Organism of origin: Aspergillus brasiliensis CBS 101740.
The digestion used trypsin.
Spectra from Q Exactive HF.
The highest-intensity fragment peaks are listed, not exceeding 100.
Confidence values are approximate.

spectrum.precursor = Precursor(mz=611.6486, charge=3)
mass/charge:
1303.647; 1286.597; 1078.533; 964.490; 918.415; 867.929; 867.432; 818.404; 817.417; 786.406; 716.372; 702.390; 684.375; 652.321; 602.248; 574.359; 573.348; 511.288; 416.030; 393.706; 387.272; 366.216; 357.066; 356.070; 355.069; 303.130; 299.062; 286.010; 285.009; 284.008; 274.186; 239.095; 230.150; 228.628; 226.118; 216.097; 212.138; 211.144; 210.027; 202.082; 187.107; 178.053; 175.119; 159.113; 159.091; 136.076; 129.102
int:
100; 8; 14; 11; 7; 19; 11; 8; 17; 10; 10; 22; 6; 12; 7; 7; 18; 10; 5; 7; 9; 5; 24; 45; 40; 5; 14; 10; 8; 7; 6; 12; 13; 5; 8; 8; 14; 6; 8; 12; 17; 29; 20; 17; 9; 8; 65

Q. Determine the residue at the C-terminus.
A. Arginine (R).

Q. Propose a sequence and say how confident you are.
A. VSNTKPQNFDEWIVR, high

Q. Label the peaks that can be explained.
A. 1303.647 y10 | 702.390 y5 | 175.119 y1 | 867.929 y14++ iso1 | 573.348 y4 | 187.107 b2 | 159.113 a2 | 817.417 y6 | 1078.533 y8 | 212.138 int. TK-H2O | 230.150 int. TK | 202.082 int. SN | 652.321 y10++ | 867.432 y14++ | 964.490 y7 | 716.372 y11++ | 387.272 y3 | 159.091 W immonium | 226.118 int. PQ | 216.097 int. NT | 1286.597 y10-NH3 | 684.375 y5-H2O | 274.186 y2 | 303.130 int. SNT

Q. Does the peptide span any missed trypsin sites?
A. No.

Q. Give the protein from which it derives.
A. Amine oxidase domain-containing protein (ASPBRDRAFT_38309, A0A1L9UWC2), residues 156 to 170.

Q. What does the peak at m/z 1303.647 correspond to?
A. m/z 1303.647 is y10: the last 10 residues (PQNFDEWIVR), charge 1+.

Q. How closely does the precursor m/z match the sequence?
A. The theoretical m/z is 611.6478, which gives an error of +1.2 ppm.